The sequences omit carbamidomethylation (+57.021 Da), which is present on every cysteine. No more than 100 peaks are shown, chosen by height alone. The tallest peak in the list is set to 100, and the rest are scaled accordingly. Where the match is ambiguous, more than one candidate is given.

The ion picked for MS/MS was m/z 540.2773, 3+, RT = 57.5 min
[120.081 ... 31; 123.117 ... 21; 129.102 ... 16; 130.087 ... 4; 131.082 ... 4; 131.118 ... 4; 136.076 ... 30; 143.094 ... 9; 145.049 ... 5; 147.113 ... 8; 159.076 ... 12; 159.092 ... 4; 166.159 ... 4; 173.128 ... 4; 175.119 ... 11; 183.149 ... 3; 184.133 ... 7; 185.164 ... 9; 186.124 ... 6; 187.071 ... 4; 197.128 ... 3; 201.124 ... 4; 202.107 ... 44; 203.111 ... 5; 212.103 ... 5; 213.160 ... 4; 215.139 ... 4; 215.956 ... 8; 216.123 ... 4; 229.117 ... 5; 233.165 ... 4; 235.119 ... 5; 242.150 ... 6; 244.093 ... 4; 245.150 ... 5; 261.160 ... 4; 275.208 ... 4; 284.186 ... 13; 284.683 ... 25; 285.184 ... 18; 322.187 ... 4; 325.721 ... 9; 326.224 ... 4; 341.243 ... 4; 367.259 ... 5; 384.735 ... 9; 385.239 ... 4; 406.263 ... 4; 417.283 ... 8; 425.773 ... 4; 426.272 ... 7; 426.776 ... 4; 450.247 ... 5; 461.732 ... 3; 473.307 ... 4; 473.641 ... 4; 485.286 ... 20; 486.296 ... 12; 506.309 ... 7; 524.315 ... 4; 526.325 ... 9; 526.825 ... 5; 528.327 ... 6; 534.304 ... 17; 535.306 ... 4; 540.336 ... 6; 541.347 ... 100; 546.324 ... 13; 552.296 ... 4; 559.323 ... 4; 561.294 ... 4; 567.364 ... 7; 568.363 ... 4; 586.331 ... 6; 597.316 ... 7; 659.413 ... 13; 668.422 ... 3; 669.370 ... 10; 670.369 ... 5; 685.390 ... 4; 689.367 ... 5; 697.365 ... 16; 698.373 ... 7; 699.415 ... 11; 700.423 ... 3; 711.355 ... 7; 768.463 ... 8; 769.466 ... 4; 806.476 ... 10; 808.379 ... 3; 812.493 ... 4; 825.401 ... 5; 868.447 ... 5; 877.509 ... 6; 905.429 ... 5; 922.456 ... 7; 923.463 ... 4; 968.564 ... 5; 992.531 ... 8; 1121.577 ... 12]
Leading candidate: RYTLYPNNFQFR
ID confidence: very strong
Alternative assignments: nothing close
PTMs: none; Elemental formula: C76H107N21O19; Theoretical neutral mass: 1617.8052 Da; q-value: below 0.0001; From protein: Beta-hexosaminidase subunit alpha (Hexa, P29416); Taxon: Mus musculus; Order taken from the database: R1-L4
Fragment ions:
120.08,Imm-F
136.08,Imm-Y
175.12,y1
202.11,b3-H2O^2
322.19,y2
450.25,y3
461.73,y7^2
506.31,a4
534.30,b4
535.31,b4 iso1
597.32,y4
669.37,a5
670.37,a5 iso1
697.37,b5
698.37,b5 iso1
711.36,y5
808.38,y6-NH3
825.40,y6
905.43,y7-NH3
922.46,y7
923.46,y7 iso1

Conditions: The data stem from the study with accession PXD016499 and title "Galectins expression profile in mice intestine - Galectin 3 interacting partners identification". Taxonomy: Mus musculus. The sample: strain: C57BL/6; material: jejunum enterocytes. The peptides result from digestion with trypsin. The method of fragmentation was HCD.